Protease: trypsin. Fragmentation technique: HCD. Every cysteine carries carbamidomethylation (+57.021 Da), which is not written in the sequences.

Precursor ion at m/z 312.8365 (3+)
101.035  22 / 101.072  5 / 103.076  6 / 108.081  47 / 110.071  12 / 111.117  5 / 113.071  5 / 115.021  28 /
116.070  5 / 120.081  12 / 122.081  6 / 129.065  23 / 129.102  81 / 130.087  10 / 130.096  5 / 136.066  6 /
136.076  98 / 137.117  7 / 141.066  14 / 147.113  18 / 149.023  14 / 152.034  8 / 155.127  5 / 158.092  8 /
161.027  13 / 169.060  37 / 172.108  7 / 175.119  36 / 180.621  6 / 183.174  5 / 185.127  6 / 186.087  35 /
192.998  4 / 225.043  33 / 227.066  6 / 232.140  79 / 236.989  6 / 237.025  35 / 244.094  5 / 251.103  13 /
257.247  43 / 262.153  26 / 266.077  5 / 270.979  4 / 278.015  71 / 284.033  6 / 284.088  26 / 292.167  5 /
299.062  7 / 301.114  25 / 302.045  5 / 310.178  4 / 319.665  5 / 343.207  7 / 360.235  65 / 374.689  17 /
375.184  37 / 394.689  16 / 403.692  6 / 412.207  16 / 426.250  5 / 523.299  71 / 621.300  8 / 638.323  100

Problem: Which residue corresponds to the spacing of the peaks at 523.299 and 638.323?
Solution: The gap is 115.024, which matches aspartate (D), residue mass 115.027.

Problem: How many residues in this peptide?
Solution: Its length is 8 residues.

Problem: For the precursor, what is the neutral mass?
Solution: First m/z − 1.00728, then × 3: 935.488 Da.

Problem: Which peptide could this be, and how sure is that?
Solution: IGQDYKGR, 0.99

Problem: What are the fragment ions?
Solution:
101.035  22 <unassigned> / 101.072  5 <imm(Q)> / 103.076  6 <unassigned> / 108.081  47 <unassigned> / 110.071  12 <unassigned> / 111.117  5 <unassigned> / 113.071  5 <unassigned> / 115.021  28 <unassigned> /
116.070  5 <unassigned> / 120.081  12 <unassigned> / 122.081  6 <unassigned> / 129.065  23 <unassigned> / 129.102  81 <unassigned> / 130.087  10 <unassigned> / 130.096  5 <unassigned> / 136.066  6 <unassigned> /
136.076  98 <imm(Y)> / 137.117  7 <unassigned> / 141.066  14 <unassigned> / 147.113  18 <unassigned> / 149.023  14 <unassigned> / 152.034  8 <unassigned> / 155.127  5 <unassigned> / 158.092  8 <y1-NH3> /
161.027  13 <unassigned> / 169.060  37 <unassigned> / 172.108  7 <y3-NH3++> / 175.119  36 <y1> / 180.621  6 <y3++> / 183.174  5 <unassigned> / 185.127  6 <unassigned> / 186.087  35 <int(GQ)> /
192.998  4 <unassigned> / 225.043  33 <unassigned> / 227.066  6 <unassigned> / 232.140  79 <y2> / 236.989  6 <unassigned> / 237.025  35 <unassigned> / 244.094  5 <int(QD)> / 251.103  13 <unassigned> /
257.247  43 <unassigned> / 262.153  26 <y4++> / 266.077  5 <unassigned> / 270.979  4 <unassigned> / 278.015  71 <unassigned> / 284.033  6 <unassigned> / 284.088  26 <unassigned> / 292.167  5 <int(YK)> /
299.062  7 <unassigned> / 301.114  25 <int(GQD)> / 302.045  5 <unassigned> / 310.178  4 <unassigned> / 319.665  5 <y5++> / 343.207  7 <y3-NH3> / 360.235  65 <y3> / 374.689  17 <y6-H2O++> /
375.184  37 <y6-NH3++> / 394.689  16 <unassigned> / 403.692  6 <y7-NH3++> / 412.207  16 <y7++> / 426.250  5 <unassigned> / 523.299  71 <y4> / 621.300  8 <y5-NH3> / 638.323  100 <y5>

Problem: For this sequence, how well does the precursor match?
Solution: Calculated m/z 312.8348 implies an error of +5.5 ppm.

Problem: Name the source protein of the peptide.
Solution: Versican core protein (VCAN, P13611), residues 93 to 100.